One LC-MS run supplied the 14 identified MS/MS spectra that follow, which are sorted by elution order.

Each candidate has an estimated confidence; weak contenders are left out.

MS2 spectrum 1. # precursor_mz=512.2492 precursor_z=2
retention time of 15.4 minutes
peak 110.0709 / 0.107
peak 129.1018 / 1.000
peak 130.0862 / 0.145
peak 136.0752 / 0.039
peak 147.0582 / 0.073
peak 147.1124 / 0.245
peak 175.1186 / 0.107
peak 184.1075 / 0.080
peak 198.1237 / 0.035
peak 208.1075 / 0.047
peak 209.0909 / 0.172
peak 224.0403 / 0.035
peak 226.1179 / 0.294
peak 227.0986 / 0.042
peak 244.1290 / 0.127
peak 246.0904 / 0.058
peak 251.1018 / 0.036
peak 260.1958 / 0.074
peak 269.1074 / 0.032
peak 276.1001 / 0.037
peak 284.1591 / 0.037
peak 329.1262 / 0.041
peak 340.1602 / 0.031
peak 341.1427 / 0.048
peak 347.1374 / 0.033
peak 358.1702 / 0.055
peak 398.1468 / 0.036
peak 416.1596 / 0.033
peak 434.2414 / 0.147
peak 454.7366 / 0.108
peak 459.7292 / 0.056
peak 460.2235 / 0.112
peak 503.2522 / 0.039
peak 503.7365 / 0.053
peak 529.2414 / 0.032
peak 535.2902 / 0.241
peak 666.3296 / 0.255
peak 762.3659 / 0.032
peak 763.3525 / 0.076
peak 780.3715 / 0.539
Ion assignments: 147.1124 [y1], 260.1958 [y2], 434.2414 [y3], 535.2902 [y4], 666.3296 [y5], 780.3715 [y6], 454.7366 [y7(2+)], 244.1290 [b2], 358.1702 [b3], 129.1018 [y1-18], 130.0862 [y1-17], 762.3659 [y6-18], 763.3525 [y6-17], 226.1179 [b2-18], 227.0986 [b2-17], 340.1602 [b3-18], 341.1427 [b3-17], 503.7365 [precursor-17(2+)], 246.0904 [internal NM], 276.1001 [internal TC[+71.0371]], 329.1262 [internal NMT-18], 347.1374 [internal NMT]
Best hit: DKNMTC[+71.0371]IK
Probability: 90%
Not ruled out: none
Protein match: DNA topoisomerase 2-beta (TOP2B, Q02880) | Protein's organism: Homo sapiens

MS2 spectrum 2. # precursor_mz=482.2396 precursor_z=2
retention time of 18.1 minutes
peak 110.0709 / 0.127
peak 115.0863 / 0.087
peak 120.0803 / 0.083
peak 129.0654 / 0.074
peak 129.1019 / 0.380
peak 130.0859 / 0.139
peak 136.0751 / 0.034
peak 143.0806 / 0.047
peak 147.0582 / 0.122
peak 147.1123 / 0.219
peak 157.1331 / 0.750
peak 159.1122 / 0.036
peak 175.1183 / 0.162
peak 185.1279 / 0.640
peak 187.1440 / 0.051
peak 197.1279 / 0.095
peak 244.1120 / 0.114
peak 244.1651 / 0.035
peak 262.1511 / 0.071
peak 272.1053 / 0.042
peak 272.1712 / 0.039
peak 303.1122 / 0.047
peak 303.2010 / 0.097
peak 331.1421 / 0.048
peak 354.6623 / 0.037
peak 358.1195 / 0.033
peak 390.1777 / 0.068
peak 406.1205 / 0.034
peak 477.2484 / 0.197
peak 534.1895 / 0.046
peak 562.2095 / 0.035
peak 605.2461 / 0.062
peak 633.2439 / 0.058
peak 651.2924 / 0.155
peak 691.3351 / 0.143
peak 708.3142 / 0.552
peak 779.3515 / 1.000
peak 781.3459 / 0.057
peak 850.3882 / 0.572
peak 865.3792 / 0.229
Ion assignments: 147.1123 [y1], 303.2010 [y3], 477.2484 [y4], 651.2924 [y5], 708.3142 [y6], 354.6623 [y6(2+)], 779.3515 [y7], 390.1777 [y7(2+)], 850.3882 [y8], 185.1279 [b2], 129.1019 [y1-18], 130.0859 [y1-17], 157.1331 [a2], 115.0863 [internal AA-28], 129.0654 [internal AG], 143.0806 [internal AA], 303.1122 [internal AGC[+71.0371]], 331.1421 [internal C[+71.0371]GV], 406.1205 [internal GC[+71.0371]C[+71.0371]]
Best hit: LAAGC[+71.0371]C[+71.0371]GVK
Probability: 90%
Not ruled out: none
Protein match: AMMECR1-like protein (AMMECR1L, Q6DCA0) | Protein's organism: Homo sapiens

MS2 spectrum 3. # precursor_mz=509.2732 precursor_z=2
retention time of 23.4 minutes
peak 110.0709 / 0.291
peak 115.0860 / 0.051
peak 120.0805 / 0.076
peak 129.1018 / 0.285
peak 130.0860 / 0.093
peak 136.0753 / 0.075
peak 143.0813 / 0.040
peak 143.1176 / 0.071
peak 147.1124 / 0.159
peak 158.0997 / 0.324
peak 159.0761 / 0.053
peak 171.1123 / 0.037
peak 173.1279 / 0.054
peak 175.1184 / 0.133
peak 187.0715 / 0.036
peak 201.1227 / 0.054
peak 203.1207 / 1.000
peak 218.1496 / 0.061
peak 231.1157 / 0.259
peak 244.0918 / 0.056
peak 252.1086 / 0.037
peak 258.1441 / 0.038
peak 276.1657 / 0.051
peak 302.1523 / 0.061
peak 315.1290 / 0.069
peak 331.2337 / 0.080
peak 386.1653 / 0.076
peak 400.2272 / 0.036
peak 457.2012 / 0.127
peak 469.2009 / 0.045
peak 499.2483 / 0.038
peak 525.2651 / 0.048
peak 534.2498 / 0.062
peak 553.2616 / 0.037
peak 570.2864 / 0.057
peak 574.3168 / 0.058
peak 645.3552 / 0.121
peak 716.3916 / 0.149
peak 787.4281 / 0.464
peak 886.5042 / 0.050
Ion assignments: 147.1124 [y1], 218.1496 [y2], 331.2337 [y3], 574.3168 [y5], 645.3552 [y6], 716.3916 [y7], 787.4281 [y8], 886.5042 [y9], 231.1157 [b2], 302.1523 [b3], 129.1018 [y1-18], 130.0860 [y1-17], 201.1227 [y2-17], 203.1207 [a2], 115.0860 [internal AA-28], 143.0813 [internal AA], 143.1176 [internal VA-28], 171.1123 [internal VA], 244.0918 [internal NE], 315.1290 [internal ANE], 386.1653 [internal AANE]
Best hit: MVAAANEIAK
Probability: 99%
Not ruled out: none
Error: -0.6 ppm | Protein match: MAP7 domain-containing protein 3 (MAP7D3, Q8IWC1) | Protein's organism: Homo sapiens | Order not shown by the fragments: N6-E7

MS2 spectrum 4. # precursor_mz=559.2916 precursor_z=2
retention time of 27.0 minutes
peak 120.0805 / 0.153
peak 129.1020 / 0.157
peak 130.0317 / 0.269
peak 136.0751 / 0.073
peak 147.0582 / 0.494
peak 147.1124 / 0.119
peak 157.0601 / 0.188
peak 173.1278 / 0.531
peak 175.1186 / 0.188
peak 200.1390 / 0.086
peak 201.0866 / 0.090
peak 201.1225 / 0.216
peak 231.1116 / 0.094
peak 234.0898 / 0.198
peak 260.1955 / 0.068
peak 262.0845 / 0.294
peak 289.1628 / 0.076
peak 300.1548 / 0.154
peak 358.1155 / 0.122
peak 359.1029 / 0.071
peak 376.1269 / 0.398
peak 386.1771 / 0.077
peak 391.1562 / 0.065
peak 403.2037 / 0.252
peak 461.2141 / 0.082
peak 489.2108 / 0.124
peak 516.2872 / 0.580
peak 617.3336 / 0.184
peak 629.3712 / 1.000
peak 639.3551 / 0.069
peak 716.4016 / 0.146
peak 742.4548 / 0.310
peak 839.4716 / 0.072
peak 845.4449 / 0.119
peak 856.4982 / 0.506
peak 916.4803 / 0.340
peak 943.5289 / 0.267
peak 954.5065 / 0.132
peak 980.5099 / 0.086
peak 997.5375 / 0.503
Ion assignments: 175.1186 [y1], 289.1628 [y2], 403.2037 [y3], 516.2872 [y4], 629.3712 [y5], 742.4548 [y6], 856.4982 [y7], 943.5289 [y8], 262.0845 [b2], 376.1269 [b3], 489.2108 [b4], 386.1771 [y3-17], 839.4716 [y7-17], 358.1155 [b3-18], 359.1029 [b3-17], 147.0582 [a1], 234.0898 [a2], 461.2141 [a4]
Best hit: C[+71.0371]SNILLNNR
Probability: 90%
Not ruled out: none
Protein match: Cyclin-dependent kinase 13 (CDK13, Q14004) | Protein's organism: Homo sapiens

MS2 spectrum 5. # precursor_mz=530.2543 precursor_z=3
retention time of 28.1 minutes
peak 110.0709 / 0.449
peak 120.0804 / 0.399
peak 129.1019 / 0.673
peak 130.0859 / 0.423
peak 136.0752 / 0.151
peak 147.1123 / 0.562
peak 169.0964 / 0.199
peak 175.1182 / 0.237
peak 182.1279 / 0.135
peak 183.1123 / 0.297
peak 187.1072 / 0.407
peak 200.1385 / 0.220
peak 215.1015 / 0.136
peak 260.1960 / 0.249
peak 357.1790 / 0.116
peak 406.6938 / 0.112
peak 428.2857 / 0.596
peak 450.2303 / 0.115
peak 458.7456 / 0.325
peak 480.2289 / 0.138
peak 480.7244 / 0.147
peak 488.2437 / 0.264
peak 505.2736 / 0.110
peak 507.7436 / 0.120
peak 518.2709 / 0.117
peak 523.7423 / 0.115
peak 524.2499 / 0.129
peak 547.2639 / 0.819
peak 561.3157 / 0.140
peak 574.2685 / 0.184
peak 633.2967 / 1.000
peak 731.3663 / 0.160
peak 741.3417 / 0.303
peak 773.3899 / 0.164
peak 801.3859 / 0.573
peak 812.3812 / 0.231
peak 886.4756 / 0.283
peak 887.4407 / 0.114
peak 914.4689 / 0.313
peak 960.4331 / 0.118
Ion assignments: 175.1182 [y1], 547.2639 [y4], 741.3417 [y6], 812.3812 [y7], 406.6938 [y7(2+)], 480.2289 [y8(2+)], 523.7423 [y9(2+)], 574.2685 [y10(2+)], 200.1385 [a2], 524.2499 [precursor-18(3+)], 110.0709 [H immonium], 120.0804 [F immonium]
Best hit: QVDVTSFAGHPC[+71.0371]TR
Probability: 90%
Not ruled out: none
Protein match: Agrin (AGRN, O00468) | Protein's organism: Homo sapiens
Probably co-isolated: DVFRDPALK/2 at m/z 530.79, with 147.1123 [y1], 215.1015 [b2], 260.1960 [y2], 428.2857 [y4], 518.2709 [b4], 633.2967 [b5], 801.3859 [b7], 914.4689 [b8]

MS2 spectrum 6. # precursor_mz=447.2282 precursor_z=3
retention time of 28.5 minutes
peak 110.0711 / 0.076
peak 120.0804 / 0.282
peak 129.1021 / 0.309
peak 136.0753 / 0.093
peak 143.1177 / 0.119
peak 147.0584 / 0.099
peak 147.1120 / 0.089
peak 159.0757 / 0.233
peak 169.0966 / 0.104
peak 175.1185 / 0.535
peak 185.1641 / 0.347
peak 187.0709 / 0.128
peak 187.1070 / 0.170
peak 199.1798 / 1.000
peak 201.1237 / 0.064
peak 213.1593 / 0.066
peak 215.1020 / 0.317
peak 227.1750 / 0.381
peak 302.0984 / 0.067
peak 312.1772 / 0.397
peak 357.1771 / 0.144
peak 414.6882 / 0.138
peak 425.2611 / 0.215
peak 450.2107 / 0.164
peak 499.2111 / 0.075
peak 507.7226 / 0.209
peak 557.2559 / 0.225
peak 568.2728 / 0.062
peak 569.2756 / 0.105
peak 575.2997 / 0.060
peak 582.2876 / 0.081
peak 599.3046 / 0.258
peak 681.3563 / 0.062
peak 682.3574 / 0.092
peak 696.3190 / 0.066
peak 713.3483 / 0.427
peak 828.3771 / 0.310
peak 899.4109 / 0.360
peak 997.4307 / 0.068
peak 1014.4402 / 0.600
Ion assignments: 175.1185 [y1], 312.1772 [y2], 425.2611 [y3], 599.3046 [y4], 713.3483 [y5], 357.1771 [y5(2+)], 828.3771 [y6], 414.6882 [y6(2+)], 899.4109 [y7], 450.2107 [y7(2+)], 1014.4402 [y8], 507.7226 [y8(2+)], 557.2559 [y9(2+)], 227.1750 [b2], 696.3190 [y5-17], 499.2111 [y8-17(2+)], 199.1798 [a2], 159.0757 [internal DA-28], 185.1641 [internal LV-28], 187.0709 [internal DA], 187.1070 [internal VD-28], 213.1593 [internal LV], 215.1020 [internal VD], 302.0984 [internal DAD], 110.0711 [H immonium]
Best hit: LLVDADNC[+71.0371]LHR
Probability: 90%
Not ruled out: none
Protein match: Constitutive coactivator of PPAR-gamma-like protein 1 (FAM120A, Q9NZB2) | Protein's organism: Homo sapiens

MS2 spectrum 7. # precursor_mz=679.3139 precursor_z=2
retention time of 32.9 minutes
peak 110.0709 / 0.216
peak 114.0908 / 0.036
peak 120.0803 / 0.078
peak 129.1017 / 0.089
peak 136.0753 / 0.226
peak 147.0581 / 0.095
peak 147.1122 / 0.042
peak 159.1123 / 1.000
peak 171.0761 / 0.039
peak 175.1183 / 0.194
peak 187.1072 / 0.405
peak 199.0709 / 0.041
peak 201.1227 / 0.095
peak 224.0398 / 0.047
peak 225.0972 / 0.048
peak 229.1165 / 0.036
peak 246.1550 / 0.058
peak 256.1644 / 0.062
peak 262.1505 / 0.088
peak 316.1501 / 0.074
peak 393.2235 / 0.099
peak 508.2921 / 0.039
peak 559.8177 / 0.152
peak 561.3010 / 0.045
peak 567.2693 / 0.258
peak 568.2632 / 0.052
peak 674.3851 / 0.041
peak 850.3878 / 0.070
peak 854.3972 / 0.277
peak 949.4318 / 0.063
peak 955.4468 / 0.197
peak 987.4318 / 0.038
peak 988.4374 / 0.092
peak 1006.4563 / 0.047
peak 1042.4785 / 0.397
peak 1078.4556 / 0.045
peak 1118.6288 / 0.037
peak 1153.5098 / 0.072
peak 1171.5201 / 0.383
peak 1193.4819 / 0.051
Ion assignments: 175.1183 [y1], 246.1550 [y2], 393.2235 [y3], 567.2693 [y4], 854.3972 [y6], 955.4468 [y7], 1042.4785 [y8], 1171.5201 [y9], 187.1072 [b2], 316.1501 [b3], 1153.5098 [y9-18], 159.1123 [a2], 201.1227 [internal VE-28], 229.1165 [internal VE], 120.0803 [F immonium]
Best hit: SVESTC[+71.0371]LC[+71.0371]FAR
Probability: 90%
Not ruled out: none
Protein match: E3 ubiquitin-protein ligase TRIP12 (TRIP12, Q14669) | Protein's organism: Homo sapiens

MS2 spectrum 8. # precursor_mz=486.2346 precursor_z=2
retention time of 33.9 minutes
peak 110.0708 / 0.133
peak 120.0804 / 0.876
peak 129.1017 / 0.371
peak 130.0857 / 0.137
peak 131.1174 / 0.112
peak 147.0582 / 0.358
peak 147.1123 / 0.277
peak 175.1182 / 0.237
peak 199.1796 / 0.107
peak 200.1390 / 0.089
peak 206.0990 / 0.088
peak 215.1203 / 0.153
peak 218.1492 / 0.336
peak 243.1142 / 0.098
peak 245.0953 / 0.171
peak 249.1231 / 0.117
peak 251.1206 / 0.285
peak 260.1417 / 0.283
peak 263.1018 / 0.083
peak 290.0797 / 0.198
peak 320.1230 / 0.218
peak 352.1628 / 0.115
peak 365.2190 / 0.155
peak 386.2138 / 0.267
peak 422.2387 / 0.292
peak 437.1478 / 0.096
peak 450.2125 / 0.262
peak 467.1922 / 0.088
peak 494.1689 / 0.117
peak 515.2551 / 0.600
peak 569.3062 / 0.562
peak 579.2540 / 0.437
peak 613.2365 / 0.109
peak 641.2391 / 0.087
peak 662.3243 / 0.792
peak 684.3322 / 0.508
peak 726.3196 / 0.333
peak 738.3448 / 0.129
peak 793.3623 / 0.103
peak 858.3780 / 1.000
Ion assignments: 147.1123 [y1], 218.1492 [y2], 365.2190 [y3], 422.2387 [y4], 569.3062 [y5], 684.3322 [y6], 858.3780 [y7], 129.1017 [y1-18], 130.0857 [y1-17], 200.1390 [y2-18], 260.1417 [a2], 263.1018 [internal DF], 290.0797 [internal C[+71.0371]D], 320.1230 [internal DFG], 352.1628 [internal FGF], 437.1478 [internal C[+71.0371]DF], 467.1922 [internal DFGF], 494.1689 [internal C[+71.0371]DFG], 120.0804 [F immonium]
Best hit: IC[+71.0371]DFGFAK
Probability: 90%
Not ruled out: none

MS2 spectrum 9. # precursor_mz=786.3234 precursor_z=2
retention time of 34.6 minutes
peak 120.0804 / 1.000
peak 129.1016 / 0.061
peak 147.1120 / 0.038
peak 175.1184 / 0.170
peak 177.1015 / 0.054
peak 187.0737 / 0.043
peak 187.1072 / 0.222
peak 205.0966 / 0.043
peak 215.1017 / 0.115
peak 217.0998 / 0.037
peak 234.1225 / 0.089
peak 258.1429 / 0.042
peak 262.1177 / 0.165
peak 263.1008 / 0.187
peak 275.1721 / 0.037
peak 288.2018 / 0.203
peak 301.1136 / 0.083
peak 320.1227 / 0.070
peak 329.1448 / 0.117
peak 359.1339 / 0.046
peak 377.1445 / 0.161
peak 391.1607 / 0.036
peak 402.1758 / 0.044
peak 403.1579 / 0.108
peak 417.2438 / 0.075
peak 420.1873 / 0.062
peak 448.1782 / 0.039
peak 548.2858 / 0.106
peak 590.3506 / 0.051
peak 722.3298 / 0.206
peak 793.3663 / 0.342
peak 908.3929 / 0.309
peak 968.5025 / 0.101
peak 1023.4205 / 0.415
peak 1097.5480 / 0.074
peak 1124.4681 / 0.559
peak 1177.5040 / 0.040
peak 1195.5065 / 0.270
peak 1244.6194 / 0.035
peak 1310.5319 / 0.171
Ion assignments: 175.1184 [y1], 288.2018 [y2], 417.2438 [y3], 548.2858 [y4], 722.3298 [y5], 793.3663 [y6], 908.3929 [y7], 1023.4205 [y8], 1124.4681 [y9], 1195.5065 [y10], 1310.5319 [y11], 262.1177 [b3], 377.1445 [b4], 448.1782 [b5], 1177.5040 [y10-18], 359.1339 [b4-18], 234.1225 [a3], 420.1873 [a5], 177.1015 [internal GF-28], 205.0966 [internal GF], 263.1008 [internal FD], 320.1227 [internal GFD], 391.1607 [internal GFDA], 120.0804 [F immonium]
Best hit: GGFDATDDAC[+71.0371]MELR
Probability: 90%
Not ruled out: none
Protein match: Bromodomain adjacent to zinc finger domain protein 1A (BAZ1A, Q9NRL2) | Protein's organism: Homo sapiens
Probably co-isolated: DVNFESYQTTIQK/2 at m/z 786.88, with 147.1120 [y1], 215.1017 [b2], 275.1721 [y2], 329.1448 [b3], 590.3506 [y5], 968.5025 [y8], 1097.5480 [y9], 1244.6194 [y10]

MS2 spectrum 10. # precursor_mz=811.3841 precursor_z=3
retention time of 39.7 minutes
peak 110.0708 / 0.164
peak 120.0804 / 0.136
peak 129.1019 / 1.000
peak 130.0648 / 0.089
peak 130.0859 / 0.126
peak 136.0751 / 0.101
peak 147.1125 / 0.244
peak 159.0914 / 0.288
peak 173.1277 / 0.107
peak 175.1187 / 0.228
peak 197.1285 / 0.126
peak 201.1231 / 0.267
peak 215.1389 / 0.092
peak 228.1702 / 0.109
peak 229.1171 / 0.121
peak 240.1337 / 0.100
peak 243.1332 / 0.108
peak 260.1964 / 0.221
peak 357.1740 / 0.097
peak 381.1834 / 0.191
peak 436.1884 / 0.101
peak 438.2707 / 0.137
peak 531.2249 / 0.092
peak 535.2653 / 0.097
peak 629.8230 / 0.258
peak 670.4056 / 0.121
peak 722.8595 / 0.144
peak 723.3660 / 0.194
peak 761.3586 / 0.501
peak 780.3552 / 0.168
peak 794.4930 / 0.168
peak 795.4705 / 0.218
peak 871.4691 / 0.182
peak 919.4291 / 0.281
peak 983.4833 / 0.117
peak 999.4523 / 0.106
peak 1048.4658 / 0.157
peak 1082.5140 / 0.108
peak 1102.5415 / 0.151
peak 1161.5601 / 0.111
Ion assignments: 175.1187 [y1], 535.2653 [y4], 761.3586 [y6], 381.1834 [y6(2+)], 919.4291 [y8], 1048.4658 [y9], 1161.5601 [y10], 1102.5415 [y19(2+)], 229.1171 [b2], 357.1740 [b3], 531.2249 [b4], 201.1231 [a2], 438.2707 [internal PVLQ]
Best hit: DLQC[+71.0371]PVLQSSELEGTPEVSC[+71.0371]R
Probability: 90%
Not ruled out: none
Protein match: Ribonuclease P protein subunit p40 (RPP40, O75818) | Protein's organism: Homo sapiens

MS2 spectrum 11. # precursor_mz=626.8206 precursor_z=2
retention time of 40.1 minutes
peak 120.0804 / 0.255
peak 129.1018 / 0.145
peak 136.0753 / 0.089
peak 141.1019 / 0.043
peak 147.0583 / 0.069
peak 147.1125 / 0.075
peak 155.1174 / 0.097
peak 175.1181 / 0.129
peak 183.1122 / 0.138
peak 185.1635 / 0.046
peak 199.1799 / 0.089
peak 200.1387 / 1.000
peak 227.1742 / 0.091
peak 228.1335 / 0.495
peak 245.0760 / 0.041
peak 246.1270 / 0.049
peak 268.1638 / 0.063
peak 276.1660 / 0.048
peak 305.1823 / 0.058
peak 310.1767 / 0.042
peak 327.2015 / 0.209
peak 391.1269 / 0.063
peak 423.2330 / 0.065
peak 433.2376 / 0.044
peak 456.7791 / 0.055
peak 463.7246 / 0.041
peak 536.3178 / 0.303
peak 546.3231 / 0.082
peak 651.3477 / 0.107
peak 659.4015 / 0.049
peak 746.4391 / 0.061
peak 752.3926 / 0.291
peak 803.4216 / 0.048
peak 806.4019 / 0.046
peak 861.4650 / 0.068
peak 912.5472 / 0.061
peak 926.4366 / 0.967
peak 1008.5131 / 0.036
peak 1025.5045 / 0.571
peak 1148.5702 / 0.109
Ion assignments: 175.1181 [y1], 276.1660 [y2], 423.2330 [y3], 536.3178 [y4], 651.3477 [y5], 752.3926 [y6], 926.4366 [y7], 463.7246 [y7(2+)], 1025.5045 [y8], 228.1335 [b2], 327.2015 [b3], 310.1767 [b3-17], 200.1387 [a2], 391.1269 [internal C[+71.0371]TD], 120.0804 [F immonium]
Best hit: NLVC[+71.0371]TDLFTR
Probability: 90%
Not ruled out: none
Protein match: Probable ATP-dependent RNA helicase DDX6 (DDX6, P26196) | Protein's organism: Homo sapiens

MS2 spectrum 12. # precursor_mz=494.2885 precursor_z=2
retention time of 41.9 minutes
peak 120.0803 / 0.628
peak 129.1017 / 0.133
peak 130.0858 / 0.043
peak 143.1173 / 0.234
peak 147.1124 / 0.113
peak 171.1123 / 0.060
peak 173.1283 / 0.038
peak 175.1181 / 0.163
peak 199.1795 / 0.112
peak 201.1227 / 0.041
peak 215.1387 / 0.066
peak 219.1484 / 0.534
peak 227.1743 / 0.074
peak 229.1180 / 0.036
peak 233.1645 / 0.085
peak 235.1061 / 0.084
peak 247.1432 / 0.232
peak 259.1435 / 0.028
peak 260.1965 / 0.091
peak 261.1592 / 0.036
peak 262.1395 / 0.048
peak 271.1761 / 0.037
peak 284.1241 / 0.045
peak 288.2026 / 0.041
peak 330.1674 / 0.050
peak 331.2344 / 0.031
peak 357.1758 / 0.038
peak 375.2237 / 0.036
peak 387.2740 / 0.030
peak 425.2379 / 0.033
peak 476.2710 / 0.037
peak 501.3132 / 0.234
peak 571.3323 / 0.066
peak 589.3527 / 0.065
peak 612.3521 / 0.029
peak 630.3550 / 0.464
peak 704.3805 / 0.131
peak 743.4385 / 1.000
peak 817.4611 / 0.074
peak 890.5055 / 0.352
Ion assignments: 147.1124 [y1], 262.1395 [y2], 375.2237 [y3], 476.2710 [y4], 589.3527 [y5], 704.3805 [y6], 817.4611 [y7], 171.1123 [b2], 129.1017 [y1-18], 130.0858 [y1-17], 143.1173 [a2]
Best hit: GLIDLTLDK
Probability: 90%
Not ruled out: none
Error: -2.4 ppm | Protein match: Interferon-related developmental regulator 1 (IFRD1, O00458) | Protein's organism: Homo sapiens | Order not shown by the fragments: G1-L2

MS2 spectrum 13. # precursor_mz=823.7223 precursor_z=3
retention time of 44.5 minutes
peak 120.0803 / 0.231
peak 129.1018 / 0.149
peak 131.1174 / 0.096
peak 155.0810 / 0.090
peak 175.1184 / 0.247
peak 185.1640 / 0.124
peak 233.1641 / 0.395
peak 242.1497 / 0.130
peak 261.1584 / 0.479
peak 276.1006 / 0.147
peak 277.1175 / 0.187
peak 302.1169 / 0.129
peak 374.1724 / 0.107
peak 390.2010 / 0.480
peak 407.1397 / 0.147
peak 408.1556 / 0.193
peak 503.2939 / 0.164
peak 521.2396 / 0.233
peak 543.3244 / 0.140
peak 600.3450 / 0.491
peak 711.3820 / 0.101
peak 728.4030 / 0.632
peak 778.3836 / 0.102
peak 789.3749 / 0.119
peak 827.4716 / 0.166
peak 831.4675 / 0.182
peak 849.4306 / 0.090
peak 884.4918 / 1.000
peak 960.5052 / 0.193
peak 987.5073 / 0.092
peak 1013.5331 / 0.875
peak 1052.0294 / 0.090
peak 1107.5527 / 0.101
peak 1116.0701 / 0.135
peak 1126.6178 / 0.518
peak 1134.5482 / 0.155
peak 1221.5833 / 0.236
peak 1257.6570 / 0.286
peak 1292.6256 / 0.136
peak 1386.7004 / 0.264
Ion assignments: 175.1184 [y1], 503.2939 [y4], 831.4675 [y7], 960.5052 [y8], 1134.5482 [y9], 1221.5833 [y10], 1292.6256 [y11], 789.3749 [y14(2+)], 276.1006 [b2], 407.1397 [b3]
Best hit: TC[+71.0371]MIATISPGMASC[+71.0371]ENTLNTLR
Probability: 90%
Not ruled out: none
Protein match: Kinesin-like protein KIF2A (KIF2A, O00139) | Protein's organism: Homo sapiens
Probably co-isolated: IFEMLEGVQGPTAVR/2 at m/z 823.93, with 261.1584 [b2], 390.2010 [b3], 521.2396 [b4], 543.3244 [y5], 600.3450 [y6], 728.4030 [y7], 827.4716 [y8], 884.4918 [y9], 1013.5331 [y10], 1126.6178 [y11], 1257.6570 [y12], 1386.7004 [y13]

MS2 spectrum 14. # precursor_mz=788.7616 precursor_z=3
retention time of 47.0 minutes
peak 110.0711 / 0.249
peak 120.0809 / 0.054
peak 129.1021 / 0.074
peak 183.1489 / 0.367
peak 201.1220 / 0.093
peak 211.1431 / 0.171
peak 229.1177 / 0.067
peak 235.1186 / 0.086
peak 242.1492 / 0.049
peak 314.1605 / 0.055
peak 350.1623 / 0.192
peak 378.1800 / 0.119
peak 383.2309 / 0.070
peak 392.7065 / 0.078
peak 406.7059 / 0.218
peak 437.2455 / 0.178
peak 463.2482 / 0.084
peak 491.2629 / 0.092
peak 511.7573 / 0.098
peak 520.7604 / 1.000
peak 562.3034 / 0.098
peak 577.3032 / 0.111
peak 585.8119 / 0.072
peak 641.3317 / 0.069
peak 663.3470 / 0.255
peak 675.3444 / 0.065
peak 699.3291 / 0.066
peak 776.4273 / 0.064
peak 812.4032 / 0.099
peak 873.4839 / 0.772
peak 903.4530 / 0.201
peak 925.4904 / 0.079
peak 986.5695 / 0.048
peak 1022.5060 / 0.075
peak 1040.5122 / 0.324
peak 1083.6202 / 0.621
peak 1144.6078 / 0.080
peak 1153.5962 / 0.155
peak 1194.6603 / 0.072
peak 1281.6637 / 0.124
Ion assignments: 378.1800 [y3], 491.2629 [y4], 562.3034 [y5], 663.3470 [y6], 776.4273 [y7], 873.4839 [y8], 437.2455 [y8(2+)], 986.5695 [y9], 1083.6202 [y10], 235.1186 [b2], 350.1623 [b6(2+)], 812.4032 [b7], 406.7059 [b7(2+)], 925.4904 [b8], 463.2482 [b8(2+)], 1040.5122 [b9], 520.7604 [b9(2+)], 1153.5962 [b10], 577.3032 [b10(2+)], 1281.6637 [b11], 641.3317 [b11(2+)], 129.1021 [y1-18], 1194.6603 [y11-17], 314.1605 [b3-18], 1022.5060 [b9-18], 511.7573 [b9-18(2+)], 183.1489 [internal PL-28], 201.1220 [internal LD-28], 211.1431 [internal PL], 229.1177 [internal LD], 242.1492 [internal LQ], 383.2309 [internal PITA], 675.3444 [internal PPHTEL], 110.0711 [H immonium]
Best hit: HPPHTELLDLQPLPITALGC[+71.0371]K
Probability: 90%
Not ruled out: none
Protein match: Activating signal cointegrator 1 complex subunit 3 (ASCC3, Q8N3C0) | Protein's organism: Homo sapiens

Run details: Organism: Homo sapiens. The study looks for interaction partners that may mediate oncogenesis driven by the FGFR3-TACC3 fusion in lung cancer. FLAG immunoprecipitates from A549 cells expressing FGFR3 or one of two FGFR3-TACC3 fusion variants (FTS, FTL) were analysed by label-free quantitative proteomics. Conditions of this sample: strain: A549; material: cell lysate immunoprecipitate; genotype: FGFR3 overexpression; extract: anti-FLAG immunoprecipitation. The enzyme used for digestion was trypsin. Setup: Orbitrap Exploris 480, HCD.